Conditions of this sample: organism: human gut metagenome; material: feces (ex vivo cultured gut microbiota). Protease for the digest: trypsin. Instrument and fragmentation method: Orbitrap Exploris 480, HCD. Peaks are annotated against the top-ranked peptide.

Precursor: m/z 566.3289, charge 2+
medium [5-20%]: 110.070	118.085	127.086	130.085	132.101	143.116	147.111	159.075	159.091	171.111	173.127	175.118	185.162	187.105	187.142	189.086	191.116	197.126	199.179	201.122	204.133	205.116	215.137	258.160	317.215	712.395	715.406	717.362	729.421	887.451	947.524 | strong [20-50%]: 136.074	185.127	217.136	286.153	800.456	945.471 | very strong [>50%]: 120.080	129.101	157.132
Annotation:
120.080 → imm. F
129.101 → y1-H2O
130.085 → y1-NH3
143.116 → internal LG-CO
147.111 → y1
157.132 → a2
171.111 → internal LG
185.127 → b2
187.105 → y2-NH3
204.133 → y2
317.215 → y3
712.395 → y7-NH3
729.421 → y7
800.456 → y8
947.524 → y9
Potential peptides:
  ALFANAQVLGK: 0.99
Chemical formula: C52H86N14O14
Precursor mass error: -1.4 ppm
Explained intensity: 51%
Cleavages seen: 6 of 10
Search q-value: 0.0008
Termini: one end was not made by the enzyme